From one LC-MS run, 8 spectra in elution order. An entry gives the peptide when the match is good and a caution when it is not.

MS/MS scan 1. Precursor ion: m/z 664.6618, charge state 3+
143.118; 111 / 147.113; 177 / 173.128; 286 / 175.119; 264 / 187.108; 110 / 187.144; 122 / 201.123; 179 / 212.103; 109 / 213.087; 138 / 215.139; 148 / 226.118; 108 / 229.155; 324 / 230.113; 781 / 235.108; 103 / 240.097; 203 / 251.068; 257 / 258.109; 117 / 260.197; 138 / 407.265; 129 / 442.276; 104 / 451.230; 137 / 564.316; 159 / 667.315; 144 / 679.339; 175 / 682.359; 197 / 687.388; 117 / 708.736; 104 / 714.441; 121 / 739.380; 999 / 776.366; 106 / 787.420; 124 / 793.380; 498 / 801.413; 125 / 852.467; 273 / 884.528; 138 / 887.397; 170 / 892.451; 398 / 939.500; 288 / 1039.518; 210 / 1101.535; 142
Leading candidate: EQQNKGYGFSLGGSMFIK selected as M+1 [fairly confident, 90%]
Explained intensity: 49%
Backbone bonds with an ion: 8 of 17
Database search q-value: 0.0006
Assignments:
143.118; 111 (unassigned) / 147.113; 177 (y1) / 173.128; 286 (internal-SL-CO) / 175.119; 264 (unassigned) / 187.108; 110 (unassigned) / 187.144; 122 (unassigned) / 201.123; 179 (internal-SL) / 212.103; 109 (unassigned) / 213.087; 138 (unassigned) / 215.139; 148 (unassigned) / 226.118; 108 (unassigned) / 229.155; 324 (unassigned) / 230.113; 781 (a2) / 235.108; 103 (internal-FS) / 240.097; 203 (b2-H2O) / 251.068; 257 (unassigned) / 258.109; 117 (b2) / 260.197; 138 (y2) / 407.265; 129 (y3) / 442.276; 104 (unassigned) / 451.230; 137 (unassigned) / 564.316; 159 (unassigned) / 667.315; 144 (b6-H2O) / 679.339; 175 (unassigned) / 682.359; 197 (y6) / 687.388; 117 (unassigned) / 708.736; 104 (unassigned) / 714.441; 121 (unassigned) / 739.380; 999 (y7) / 776.366; 106 (unassigned) / 787.420; 124 (unassigned) / 793.380; 498 (unassigned) / 801.413; 125 (unassigned) / 852.467; 273 (y8) / 884.528; 138 (unassigned) / 887.397; 170 (b8-H2O) / 892.451; 398 (unassigned) / 939.500; 288 (y9) / 1039.518; 210 (unassigned) / 1101.535; 142 (unassigned)

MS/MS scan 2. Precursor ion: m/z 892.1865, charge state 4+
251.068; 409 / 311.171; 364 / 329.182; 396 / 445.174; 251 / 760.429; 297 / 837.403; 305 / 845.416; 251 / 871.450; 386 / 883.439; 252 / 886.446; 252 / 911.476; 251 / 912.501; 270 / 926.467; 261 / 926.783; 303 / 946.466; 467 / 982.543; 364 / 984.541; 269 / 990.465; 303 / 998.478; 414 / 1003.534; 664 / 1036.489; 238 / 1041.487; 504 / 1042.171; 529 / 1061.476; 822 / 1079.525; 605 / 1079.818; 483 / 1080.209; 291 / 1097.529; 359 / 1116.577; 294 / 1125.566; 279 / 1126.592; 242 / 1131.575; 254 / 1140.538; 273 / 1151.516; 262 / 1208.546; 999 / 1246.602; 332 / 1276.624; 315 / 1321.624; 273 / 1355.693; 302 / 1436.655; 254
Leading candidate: ISQLESELNDLQSKDMVDSDEALGWKNEITR selected as M+2 [tentative, 55%]
Assignments:
251.068; 409 (unassigned) / 311.171; 364 (b3-H2O) / 329.182; 396 (b3) / 445.174; 251 (unassigned) / 760.429; 297 (y6) / 837.403; 305 (unassigned) / 845.416; 251 (unassigned) / 871.450; 386 (unassigned) / 883.439; 252 (b8-NH3) / 886.446; 252 (unassigned) / 911.476; 251 (unassigned) / 912.501; 270 (unassigned) / 926.467; 261 (unassigned) / 926.783; 303 (unassigned) / 946.466; 467 (unassigned) / 982.543; 364 (unassigned) / 984.541; 269 (unassigned) / 990.465; 303 (unassigned) / 998.478; 414 (y26+++) / 1003.534; 664 (y8) / 1036.489; 238 (unassigned) / 1041.487; 504 (y27+++) / 1042.171; 529 (unassigned) / 1061.476; 822 (unassigned) / 1079.525; 605 (unassigned) / 1079.818; 483 (unassigned) / 1080.209; 291 (unassigned) / 1097.529; 359 (y19++) / 1116.577; 294 (unassigned) / 1125.566; 279 (unassigned) / 1126.592; 242 (unassigned) / 1131.575; 254 (unassigned) / 1140.538; 273 (unassigned) / 1151.516; 262 (unassigned) / 1208.546; 999 (unassigned) / 1246.602; 332 (unassigned) / 1276.624; 315 (unassigned) / 1321.624; 273 (unassigned) / 1355.693; 302 (unassigned) / 1436.655; 254 (unassigned)

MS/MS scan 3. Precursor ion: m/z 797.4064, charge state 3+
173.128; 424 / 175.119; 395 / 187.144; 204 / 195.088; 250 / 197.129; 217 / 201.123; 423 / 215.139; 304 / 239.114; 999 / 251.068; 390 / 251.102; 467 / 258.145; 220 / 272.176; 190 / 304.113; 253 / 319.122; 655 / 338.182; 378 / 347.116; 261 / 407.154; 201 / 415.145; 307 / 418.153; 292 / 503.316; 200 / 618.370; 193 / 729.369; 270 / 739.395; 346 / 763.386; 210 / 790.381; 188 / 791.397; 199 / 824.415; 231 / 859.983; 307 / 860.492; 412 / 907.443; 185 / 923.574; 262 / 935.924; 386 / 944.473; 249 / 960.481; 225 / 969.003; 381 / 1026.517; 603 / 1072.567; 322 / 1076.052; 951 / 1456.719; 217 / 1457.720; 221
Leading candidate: THVDCDKLPEMDLSLFITRR selected as M+1 [fairly confident, 90%]
Assignments:
173.128; 424 (unassigned) / 175.119; 395 (y1) / 187.144; 204 (unassigned) / 195.088; 250 (unassigned) / 197.129; 217 (unassigned) / 201.123; 423 (unassigned) / 215.139; 304 (unassigned) / 239.114; 999 (b2) / 251.068; 390 (unassigned) / 251.102; 467 (unassigned) / 258.145; 220 (unassigned) / 272.176; 190 (unassigned) / 304.113; 253 (unassigned) / 319.122; 655 (unassigned) / 338.182; 378 (b3) / 347.116; 261 (unassigned) / 407.154; 201 (unassigned) / 415.145; 307 (unassigned) / 418.153; 292 (unassigned) / 503.316; 200 (y8++) / 618.370; 193 (unassigned) / 729.369; 270 (unassigned) / 739.395; 346 (y12++) / 763.386; 210 (y19+++) / 790.381; 188 (unassigned) / 791.397; 199 (precursor-NH3+++) / 824.415; 231 (unassigned) / 859.983; 307 (y14++) / 860.492; 412 (y14++ M+1) / 907.443; 185 (unassigned) / 923.574; 262 (unassigned) / 935.924; 386 (unassigned) / 944.473; 249 (unassigned) / 960.481; 225 (y16-NH3++) / 969.003; 381 (y16++) / 1026.517; 603 (y17++) / 1072.567; 322 (unassigned) / 1076.052; 951 (y18++) / 1456.719; 217 (unassigned) / 1457.720; 221 (unassigned)

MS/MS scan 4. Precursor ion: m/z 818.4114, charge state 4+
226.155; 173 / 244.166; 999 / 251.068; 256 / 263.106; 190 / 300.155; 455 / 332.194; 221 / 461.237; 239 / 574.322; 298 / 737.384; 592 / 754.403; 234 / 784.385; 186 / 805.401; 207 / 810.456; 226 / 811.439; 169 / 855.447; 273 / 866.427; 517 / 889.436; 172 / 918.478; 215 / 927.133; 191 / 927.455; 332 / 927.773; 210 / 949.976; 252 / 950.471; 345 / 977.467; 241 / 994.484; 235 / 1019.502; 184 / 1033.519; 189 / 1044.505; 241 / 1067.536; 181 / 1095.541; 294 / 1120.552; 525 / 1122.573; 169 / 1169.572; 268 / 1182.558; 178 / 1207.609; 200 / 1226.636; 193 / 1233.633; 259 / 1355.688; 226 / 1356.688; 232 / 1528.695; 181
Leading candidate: NKGHGFITPDDGGKDIFVHISDIEGEFVPK selected as M+2 [fairly confident, 90%]
Explained intensity: 52%
Backbone bonds with an ion: 12 of 29
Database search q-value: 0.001
Assignments:
226.155; 173 (y2-H2O) / 244.166; 999 (y2) / 251.068; 256 (unassigned) / 263.106; 190 (unassigned) / 300.155; 455 (internal-IEG) / 332.194; 221 (unassigned) / 461.237; 239 (unassigned) / 574.322; 298 (unassigned) / 737.384; 592 (b7-NH3) / 754.403; 234 (b7) / 784.385; 186 (b22+++) / 805.401; 207 (y7) / 810.456; 226 (unassigned) / 811.439; 169 (unassigned) / 855.447; 273 (b8) / 866.427; 517 (unassigned) / 889.436; 172 (unassigned) / 918.478; 215 (y8) / 927.133; 191 (b26+++) / 927.455; 332 (unassigned) / 927.773; 210 (unassigned) / 949.976; 252 (b18++) / 950.471; 345 (b18++ M+1) / 977.467; 241 (unassigned) / 994.484; 235 (unassigned) / 1019.502; 184 (unassigned) / 1033.519; 189 (y9) / 1044.505; 241 (unassigned) / 1067.536; 181 (b10) / 1095.541; 294 (unassigned) / 1120.552; 525 (y10) / 1122.573; 169 (unassigned) / 1169.572; 268 (unassigned) / 1182.558; 178 (b11) / 1207.609; 200 (y22++) / 1226.636; 193 (unassigned) / 1233.633; 259 (y11) / 1355.688; 226 (unassigned) / 1356.688; 232 (unassigned) / 1528.695; 181 (unassigned)

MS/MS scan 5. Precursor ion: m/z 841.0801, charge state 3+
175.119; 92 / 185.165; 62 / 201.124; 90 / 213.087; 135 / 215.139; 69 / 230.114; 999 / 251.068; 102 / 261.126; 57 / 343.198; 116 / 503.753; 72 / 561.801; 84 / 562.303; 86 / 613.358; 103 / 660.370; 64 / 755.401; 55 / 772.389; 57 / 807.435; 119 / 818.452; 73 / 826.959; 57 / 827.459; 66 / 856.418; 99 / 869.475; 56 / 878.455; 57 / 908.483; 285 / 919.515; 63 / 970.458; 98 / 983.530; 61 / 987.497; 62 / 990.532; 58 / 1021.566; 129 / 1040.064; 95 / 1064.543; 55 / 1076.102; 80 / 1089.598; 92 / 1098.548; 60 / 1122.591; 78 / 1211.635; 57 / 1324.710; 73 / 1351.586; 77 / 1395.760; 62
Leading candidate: QAFRLFDADDDGFITFEDLKR selected as M+2 [fairly confident, 90%]
Explained intensity: 19%
Backbone bonds with an ion: 7 of 20
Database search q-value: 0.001
Assignments:
175.119; 92 (y1) / 185.165; 62 (unassigned) / 201.124; 90 (unassigned) / 213.087; 135 (unassigned) / 215.139; 69 (unassigned) / 230.114; 999 (unassigned) / 251.068; 102 (unassigned) / 261.126; 57 (unassigned) / 343.198; 116 (unassigned) / 503.753; 72 (unassigned) / 561.801; 84 (unassigned) / 562.303; 86 (unassigned) / 613.358; 103 (unassigned) / 660.370; 64 (y5) / 755.401; 55 (unassigned) / 772.389; 57 (unassigned) / 807.435; 119 (y6) / 818.452; 73 (unassigned) / 826.959; 57 (unassigned) / 827.459; 66 (unassigned) / 856.418; 99 (unassigned) / 869.475; 56 (unassigned) / 878.455; 57 (b7) / 908.483; 285 (y7) / 919.515; 63 (unassigned) / 970.458; 98 (unassigned) / 983.530; 61 (unassigned) / 987.497; 62 (unassigned) / 990.532; 58 (unassigned) / 1021.566; 129 (y8) / 1040.064; 95 (unassigned) / 1064.543; 55 (unassigned) / 1076.102; 80 (unassigned) / 1089.598; 92 (unassigned) / 1098.548; 60 (unassigned) / 1122.591; 78 (unassigned) / 1211.635; 57 (unassigned) / 1324.710; 73 (unassigned) / 1351.586; 77 (b12) / 1395.760; 62 (unassigned)

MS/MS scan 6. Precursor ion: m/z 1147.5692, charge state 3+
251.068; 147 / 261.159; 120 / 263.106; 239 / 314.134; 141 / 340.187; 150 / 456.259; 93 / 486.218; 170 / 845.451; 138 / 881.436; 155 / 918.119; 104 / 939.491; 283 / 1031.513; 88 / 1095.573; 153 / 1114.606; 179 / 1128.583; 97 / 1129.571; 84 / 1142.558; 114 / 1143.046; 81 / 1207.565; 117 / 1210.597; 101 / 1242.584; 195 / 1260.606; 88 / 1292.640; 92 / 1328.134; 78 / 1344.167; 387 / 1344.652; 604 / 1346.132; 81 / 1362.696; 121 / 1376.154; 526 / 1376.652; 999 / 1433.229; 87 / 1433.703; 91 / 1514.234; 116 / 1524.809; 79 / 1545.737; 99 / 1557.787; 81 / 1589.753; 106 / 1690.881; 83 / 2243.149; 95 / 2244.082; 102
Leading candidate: FLSPELPAVAEFSTGETM[Oxidation]GHSGDRLAAAFGISR selected as M+3 [tentative, 60%]
Assignments:
251.068; 147 (unassigned) / 261.159; 120 (b2) / 263.106; 239 (unassigned) / 314.134; 141 (unassigned) / 340.187; 150 (unassigned) / 456.259; 93 (unassigned) / 486.218; 170 (unassigned) / 845.451; 138 (unassigned) / 881.436; 155 (unassigned) / 918.119; 104 (unassigned) / 939.491; 283 (unassigned) / 1031.513; 88 (unassigned) / 1095.573; 153 (unassigned) / 1114.606; 179 (unassigned) / 1128.583; 97 (unassigned) / 1129.571; 84 (unassigned) / 1142.558; 114 (y22++) / 1143.046; 81 (unassigned) / 1207.565; 117 (unassigned) / 1210.597; 101 (unassigned) / 1242.584; 195 (y24++) / 1260.606; 88 (unassigned) / 1292.640; 92 (unassigned) / 1328.134; 78 (unassigned) / 1344.167; 387 (y27-CH4SO++) / 1344.652; 604 (unassigned) / 1346.132; 81 (unassigned) / 1362.696; 121 (unassigned) / 1376.154; 526 (y27++) / 1376.652; 999 (y27++ M+1) / 1433.229; 87 (unassigned) / 1433.703; 91 (unassigned) / 1514.234; 116 (unassigned) / 1524.809; 79 (unassigned) / 1545.737; 99 (y30++) / 1557.787; 81 (unassigned) / 1589.753; 106 (unassigned) / 1690.881; 83 (unassigned) / 2243.149; 95 (unassigned) / 2244.082; 102 (unassigned)

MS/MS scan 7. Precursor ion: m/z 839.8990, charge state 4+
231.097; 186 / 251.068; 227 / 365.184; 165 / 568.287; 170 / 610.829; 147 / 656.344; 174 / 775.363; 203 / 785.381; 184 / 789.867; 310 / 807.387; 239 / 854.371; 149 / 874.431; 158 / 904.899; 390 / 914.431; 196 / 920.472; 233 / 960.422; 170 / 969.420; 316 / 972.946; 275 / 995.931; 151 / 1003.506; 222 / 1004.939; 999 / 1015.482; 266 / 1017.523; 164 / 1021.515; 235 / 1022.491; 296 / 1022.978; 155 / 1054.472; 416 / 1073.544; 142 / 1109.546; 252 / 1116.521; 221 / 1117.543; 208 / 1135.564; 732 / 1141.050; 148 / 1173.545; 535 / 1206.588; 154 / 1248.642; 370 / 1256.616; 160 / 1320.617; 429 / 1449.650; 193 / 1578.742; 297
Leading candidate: LKTAYDDLTNLVAETEEEFGTTEEYKM[Oxidation]AK selected as M+1 [confident, 99%]
Explained intensity: 80%
Backbone bonds with an ion: 19 of 28
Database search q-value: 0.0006
Assignments:
231.097; 186 (internal-ET) / 251.068; 227 (unassigned) / 365.184; 165 (y3) / 568.287; 170 (b10++) / 610.829; 147 (unassigned) / 656.344; 174 (y5) / 775.363; 203 (unassigned) / 785.381; 184 (y6) / 789.867; 310 (y13++) / 807.387; 239 (b7) / 854.371; 149 (y14++) / 874.431; 158 (unassigned) / 904.899; 390 (y15++) / 914.431; 196 (y7) / 920.472; 233 (b8) / 960.422; 170 (y16-H2O++) / 969.420; 316 (y16++) / 972.946; 275 (y17-CH4SO++) / 995.931; 151 (y17-H2O++) / 1003.506; 222 (b9-H2O) / 1004.939; 999 (y17++) / 1015.482; 266 (y8) / 1017.523; 164 (unassigned) / 1021.515; 235 (b9) / 1022.491; 296 (unassigned) / 1022.978; 155 (unassigned) / 1054.472; 416 (y18++) / 1073.544; 142 (unassigned) / 1109.546; 252 (y10-CH4SO) / 1116.521; 221 (y9) / 1117.543; 208 (b10-H2O) / 1135.564; 732 (b10) / 1141.050; 148 (unassigned) / 1173.545; 535 (y10) / 1206.588; 154 (unassigned) / 1248.642; 370 (b11) / 1256.616; 160 (y11-CH4SO) / 1320.617; 429 (y11) / 1449.650; 193 (y12) / 1578.742; 297 (unassigned)

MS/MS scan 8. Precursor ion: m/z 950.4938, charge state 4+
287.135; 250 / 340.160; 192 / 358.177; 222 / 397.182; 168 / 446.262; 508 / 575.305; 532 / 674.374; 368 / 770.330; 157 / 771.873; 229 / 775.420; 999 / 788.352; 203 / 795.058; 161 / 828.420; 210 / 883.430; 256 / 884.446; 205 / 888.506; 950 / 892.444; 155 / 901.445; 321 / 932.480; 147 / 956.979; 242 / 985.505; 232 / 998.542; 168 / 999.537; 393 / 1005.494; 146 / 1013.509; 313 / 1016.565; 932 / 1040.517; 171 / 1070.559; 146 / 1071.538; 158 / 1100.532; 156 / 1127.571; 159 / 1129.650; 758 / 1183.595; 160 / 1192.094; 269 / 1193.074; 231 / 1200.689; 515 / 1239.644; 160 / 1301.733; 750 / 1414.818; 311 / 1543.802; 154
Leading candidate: TGGAAGGSSAAIAQKDAQIQELNNELTALQLTVEGLEK selected as M+2 [leaning, 80%]; else TGGAAGGSSAAIAQKDAQIQELN[Deamidated]NELTALQLTVEGLEK selected as M+1 [doubtful, 10%]; else TGGAAGGSSAAIAQKDAQIQELNN[Deamidated]ELTALQLTVEGLEK selected as M+1 [doubtful, 10%]
Deamidation and a 13C precursor both add about 1 Da.
Assignments under the best match:
287.135; 250 (b4) / 340.160; 192 (b5-H2O) / 358.177; 222 (b5) / 397.182; 168 (b6-H2O) / 446.262; 508 (y4) / 575.305; 532 (y5) / 674.374; 368 (y6) / 770.330; 157 (b11-H2O) / 771.873; 229 (b18++) / 775.420; 999 (y7) / 788.352; 203 (b11) / 795.058; 161 (unassigned) / 828.420; 210 (b19++) / 883.430; 256 (b12-H2O) / 884.446; 205 (unassigned) / 888.506; 950 (y8) / 892.444; 155 (b20++) / 901.445; 321 (b12) / 932.480; 147 (unassigned) / 956.979; 242 (b21++) / 985.505; 232 (unassigned) / 998.542; 168 (y9-H2O) / 999.537; 393 (y9-NH3) / 1005.494; 146 (unassigned) / 1013.509; 313 (b22++) / 1016.565; 932 (y9) / 1040.517; 171 (unassigned) / 1070.559; 146 (unassigned) / 1071.538; 158 (unassigned) / 1100.532; 156 (b14) / 1127.571; 159 (b24++) / 1129.650; 758 (y10) / 1183.595; 160 (unassigned) / 1192.094; 269 (b25++) / 1193.074; 231 (unassigned) / 1200.689; 515 (y11) / 1239.644; 160 (unassigned) / 1301.733; 750 (y12) / 1414.818; 311 (y13) / 1543.802; 154 (unassigned)

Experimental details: The sample was sourced from Pocillopora acuta. The sample: material: whole larvae (pool of 10); time: planula larva. Digestion: trypsin. The mass spectrometer used was Q Exactive HF, with HCD as the fragmentation method.